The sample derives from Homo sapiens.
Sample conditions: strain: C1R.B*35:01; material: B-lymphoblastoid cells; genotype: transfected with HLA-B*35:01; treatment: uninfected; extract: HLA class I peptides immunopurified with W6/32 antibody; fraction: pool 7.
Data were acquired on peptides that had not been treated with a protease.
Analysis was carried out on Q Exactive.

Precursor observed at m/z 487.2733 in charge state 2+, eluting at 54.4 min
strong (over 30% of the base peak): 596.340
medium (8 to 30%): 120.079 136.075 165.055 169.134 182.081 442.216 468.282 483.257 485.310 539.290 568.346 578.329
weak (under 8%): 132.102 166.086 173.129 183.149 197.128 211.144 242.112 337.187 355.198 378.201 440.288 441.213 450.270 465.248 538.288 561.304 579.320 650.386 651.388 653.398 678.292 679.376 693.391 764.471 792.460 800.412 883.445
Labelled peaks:
imm. Y	136.075
int PV-CO	169.134
y1	182.081
a2	183.149
int PV	197.128
b2	211.144
int PGS	242.112
b4-H2O	337.187
b4	355.198
y3	378.201
a5	440.288
b5-H2O	450.270
b5	468.282
int PGSIQ	483.257
a6	568.346
b6-H2O	578.329
b6	596.340
b7	693.391
a8	764.471
b8	792.460
Peptide call: LPGSIQPVY [very high, 98%]
Intensity explained: 71%
Bond coverage: 6 of 8
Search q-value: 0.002